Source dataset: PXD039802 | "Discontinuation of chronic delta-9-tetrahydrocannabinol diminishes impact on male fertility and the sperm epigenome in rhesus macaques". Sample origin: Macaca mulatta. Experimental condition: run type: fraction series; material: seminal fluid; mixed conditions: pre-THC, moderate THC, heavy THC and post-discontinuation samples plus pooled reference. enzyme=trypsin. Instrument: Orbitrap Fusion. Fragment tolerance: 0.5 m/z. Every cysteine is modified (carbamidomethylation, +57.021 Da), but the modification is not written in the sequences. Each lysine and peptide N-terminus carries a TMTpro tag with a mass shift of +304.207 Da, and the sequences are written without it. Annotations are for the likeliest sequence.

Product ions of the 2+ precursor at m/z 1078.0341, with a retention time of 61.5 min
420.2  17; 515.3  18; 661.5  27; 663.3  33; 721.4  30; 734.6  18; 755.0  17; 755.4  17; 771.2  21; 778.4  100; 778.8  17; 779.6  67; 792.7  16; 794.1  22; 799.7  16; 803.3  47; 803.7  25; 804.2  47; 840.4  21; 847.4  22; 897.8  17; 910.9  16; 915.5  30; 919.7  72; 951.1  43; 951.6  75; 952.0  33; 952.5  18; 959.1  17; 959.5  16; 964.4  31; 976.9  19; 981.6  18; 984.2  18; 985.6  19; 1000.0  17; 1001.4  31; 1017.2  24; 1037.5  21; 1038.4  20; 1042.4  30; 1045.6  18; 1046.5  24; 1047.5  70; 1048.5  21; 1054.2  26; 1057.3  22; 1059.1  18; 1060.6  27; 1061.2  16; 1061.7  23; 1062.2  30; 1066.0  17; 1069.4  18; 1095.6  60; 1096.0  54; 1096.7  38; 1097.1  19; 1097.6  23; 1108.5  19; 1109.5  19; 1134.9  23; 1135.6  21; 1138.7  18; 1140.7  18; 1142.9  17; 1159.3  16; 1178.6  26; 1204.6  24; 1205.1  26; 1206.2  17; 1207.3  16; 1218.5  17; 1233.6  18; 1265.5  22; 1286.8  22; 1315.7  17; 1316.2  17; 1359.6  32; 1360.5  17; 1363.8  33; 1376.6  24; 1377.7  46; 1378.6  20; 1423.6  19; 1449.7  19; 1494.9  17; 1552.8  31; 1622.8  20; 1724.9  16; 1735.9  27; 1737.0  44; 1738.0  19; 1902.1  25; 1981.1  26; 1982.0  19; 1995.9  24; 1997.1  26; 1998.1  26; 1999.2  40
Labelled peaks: 420.2 is b1, 515.3 is b2-18, 661.5 is b3, 663.3 is y7, 1047.5 is y11, 1048.5 is y11 13C, 1108.5 is b7, 1363.8 is y14, 1494.9 is y15, 1622.8 is y16, 1735.9 is y17, 1981.1 is b17, 1982.0 is b17 13C
Top candidate: DIQMTQSPSSLSASAGDR
Estimated probability: 0.90
PTMs: only the fixed ones; Calculated mass: 2154.0548 Da; Error: -0.5 ppm; Matched intensity: 13%; Cleavages seen: 7 of 17